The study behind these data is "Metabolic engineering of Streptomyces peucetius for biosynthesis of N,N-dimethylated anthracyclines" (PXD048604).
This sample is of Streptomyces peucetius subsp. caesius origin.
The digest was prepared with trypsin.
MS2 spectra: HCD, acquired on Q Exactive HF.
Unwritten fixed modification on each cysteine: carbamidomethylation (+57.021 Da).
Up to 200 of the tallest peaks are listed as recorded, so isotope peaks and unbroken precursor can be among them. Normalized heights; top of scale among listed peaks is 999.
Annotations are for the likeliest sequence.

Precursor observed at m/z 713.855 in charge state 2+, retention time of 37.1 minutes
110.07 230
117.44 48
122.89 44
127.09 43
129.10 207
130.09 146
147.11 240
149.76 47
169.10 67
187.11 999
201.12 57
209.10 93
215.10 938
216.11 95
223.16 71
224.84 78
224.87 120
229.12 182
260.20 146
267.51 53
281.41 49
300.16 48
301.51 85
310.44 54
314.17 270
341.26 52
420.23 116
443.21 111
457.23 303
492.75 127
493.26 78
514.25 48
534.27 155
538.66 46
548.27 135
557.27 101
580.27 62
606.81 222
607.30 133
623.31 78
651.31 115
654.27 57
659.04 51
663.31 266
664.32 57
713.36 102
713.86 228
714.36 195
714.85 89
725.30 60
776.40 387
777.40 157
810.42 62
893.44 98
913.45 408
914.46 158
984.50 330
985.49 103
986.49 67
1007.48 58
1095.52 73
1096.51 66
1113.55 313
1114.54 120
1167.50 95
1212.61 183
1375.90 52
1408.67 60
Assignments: H immonium (110.07), y1-H2O+ (129.10), y1-NH3+ (130.09), y1+ (147.11), a2+ (187.11), internal-VE-CO (201.12), internal-AH (209.10), b2+ (215.10), b2+ 13C (216.11), internal-VE (229.12), y2+ (260.20), internal-VEA (300.16), b3+ (314.17), y3+ (420.23), b4+ (443.21), y7++ (457.23), y8++ (492.75), b5+ (514.25), y4+ (534.27), y9-H2O++ (548.27), y9++ (557.27), y10++ (606.81), y10++ 13C (607.30), a6+ (623.31), b6+ (651.31), y5+ (663.31), y5+ 13C (664.32), p++ (713.86), p++ 13C (714.36), y6+ (776.40), y6+ 13C (777.40), b8+ (893.44), y7+ (913.45), y7+ 13C (914.46), y8+ (984.50), b9+ (1007.48), y9-H2O+ (1095.52), y9-NH3+ (1096.51), y9+ (1113.55), b10+ (1167.50), y10+ (1212.61)
Best candidate: DVVEAHLENCLK
Match confidence: 99%
Modifications: only the fixed ones
Elemental formula: C60H99N17O21S
Matched intensity: 82%
Bond coverage: 10 of 11
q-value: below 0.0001
Order not shown by the fragments: D1-V2